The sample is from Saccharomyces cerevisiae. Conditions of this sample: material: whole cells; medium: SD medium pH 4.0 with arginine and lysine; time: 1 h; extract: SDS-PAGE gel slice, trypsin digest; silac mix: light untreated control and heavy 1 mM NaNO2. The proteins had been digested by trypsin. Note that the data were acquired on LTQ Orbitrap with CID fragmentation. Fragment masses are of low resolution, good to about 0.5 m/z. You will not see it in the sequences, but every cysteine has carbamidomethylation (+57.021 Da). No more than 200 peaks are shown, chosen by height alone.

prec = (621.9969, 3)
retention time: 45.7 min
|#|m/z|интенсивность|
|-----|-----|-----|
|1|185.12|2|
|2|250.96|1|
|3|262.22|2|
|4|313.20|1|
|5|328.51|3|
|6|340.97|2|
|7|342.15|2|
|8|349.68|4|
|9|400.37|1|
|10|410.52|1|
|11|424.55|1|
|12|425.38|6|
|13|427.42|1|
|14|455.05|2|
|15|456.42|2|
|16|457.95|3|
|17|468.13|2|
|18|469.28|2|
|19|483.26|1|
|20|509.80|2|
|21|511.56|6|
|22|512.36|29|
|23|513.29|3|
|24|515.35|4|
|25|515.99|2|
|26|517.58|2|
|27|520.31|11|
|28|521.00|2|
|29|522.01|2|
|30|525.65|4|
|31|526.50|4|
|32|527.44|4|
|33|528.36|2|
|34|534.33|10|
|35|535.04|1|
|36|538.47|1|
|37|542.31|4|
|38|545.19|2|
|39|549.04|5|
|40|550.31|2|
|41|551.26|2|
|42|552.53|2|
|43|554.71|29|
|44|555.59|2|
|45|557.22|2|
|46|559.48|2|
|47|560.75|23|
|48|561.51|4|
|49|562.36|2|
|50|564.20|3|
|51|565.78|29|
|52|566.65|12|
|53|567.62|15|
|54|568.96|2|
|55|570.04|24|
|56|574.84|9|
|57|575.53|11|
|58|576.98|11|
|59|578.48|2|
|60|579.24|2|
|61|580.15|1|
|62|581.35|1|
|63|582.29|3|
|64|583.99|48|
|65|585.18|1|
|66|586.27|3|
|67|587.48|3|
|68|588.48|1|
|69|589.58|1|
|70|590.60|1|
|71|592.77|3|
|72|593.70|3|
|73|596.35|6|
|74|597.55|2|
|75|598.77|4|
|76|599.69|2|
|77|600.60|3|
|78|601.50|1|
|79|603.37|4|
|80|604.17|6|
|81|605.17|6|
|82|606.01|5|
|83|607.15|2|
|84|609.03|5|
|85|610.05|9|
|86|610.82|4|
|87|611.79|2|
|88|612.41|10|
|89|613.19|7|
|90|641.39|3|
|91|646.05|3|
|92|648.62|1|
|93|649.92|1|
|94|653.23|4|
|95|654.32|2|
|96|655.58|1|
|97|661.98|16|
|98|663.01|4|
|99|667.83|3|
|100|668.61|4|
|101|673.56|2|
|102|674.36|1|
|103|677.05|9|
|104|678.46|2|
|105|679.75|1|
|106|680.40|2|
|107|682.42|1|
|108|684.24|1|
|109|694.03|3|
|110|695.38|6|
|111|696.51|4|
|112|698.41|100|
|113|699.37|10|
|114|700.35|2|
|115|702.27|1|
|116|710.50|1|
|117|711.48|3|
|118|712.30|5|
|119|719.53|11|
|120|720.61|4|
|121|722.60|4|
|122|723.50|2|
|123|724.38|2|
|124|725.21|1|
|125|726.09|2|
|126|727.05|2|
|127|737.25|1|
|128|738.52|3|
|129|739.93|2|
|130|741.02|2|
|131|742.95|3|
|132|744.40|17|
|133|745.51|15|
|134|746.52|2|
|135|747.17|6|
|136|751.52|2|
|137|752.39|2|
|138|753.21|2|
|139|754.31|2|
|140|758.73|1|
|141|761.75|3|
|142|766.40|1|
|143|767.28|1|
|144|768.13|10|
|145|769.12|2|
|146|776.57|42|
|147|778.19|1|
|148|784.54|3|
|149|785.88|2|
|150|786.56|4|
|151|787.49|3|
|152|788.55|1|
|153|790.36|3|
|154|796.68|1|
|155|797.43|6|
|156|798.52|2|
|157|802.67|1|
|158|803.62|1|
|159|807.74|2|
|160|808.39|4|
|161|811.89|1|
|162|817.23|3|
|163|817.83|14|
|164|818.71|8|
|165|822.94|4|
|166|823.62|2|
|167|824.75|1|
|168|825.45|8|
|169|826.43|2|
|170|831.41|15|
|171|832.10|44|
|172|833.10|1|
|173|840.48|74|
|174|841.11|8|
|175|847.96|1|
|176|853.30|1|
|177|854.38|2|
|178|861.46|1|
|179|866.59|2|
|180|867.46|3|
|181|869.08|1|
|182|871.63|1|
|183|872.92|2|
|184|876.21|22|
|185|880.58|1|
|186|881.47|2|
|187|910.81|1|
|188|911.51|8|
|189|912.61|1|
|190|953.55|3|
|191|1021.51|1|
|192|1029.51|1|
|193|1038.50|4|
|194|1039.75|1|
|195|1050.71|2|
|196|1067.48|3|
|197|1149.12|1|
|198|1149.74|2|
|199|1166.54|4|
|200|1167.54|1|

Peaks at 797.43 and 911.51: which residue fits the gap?
Gap 114.08: asparagine (N), residue mass 114.04.

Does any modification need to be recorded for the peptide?
The answer is no.

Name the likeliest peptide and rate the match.
LAQNDGLLKNVWSYSR
Estimated confidence: near certain, 99%

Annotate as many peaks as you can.
y5 = 698.41; y14++ = 840.48; b11++ = 583.99; y13++ = 776.57; y4 = 512.36; y14+++ = 560.75; y15++ = 876.21; y11++ = 661.98; y14-H2O++ = 831.41; y8++ = 520.31; y9++ = 576.98; y12++ = 719.53; b10++ = 534.33; y5 M+1 = 699.37; b12++ = 677.05; b11-H2O++ = 574.84; y7 = 911.51; b8 = 825.45; y6 = 797.43; b7 = 712.30; b5 = 542.31; y4 M+1 = 513.29; b9 = 953.55; y6 M+1 = 798.52; b8 M+1 = 826.43; y7 M+1 = 912.61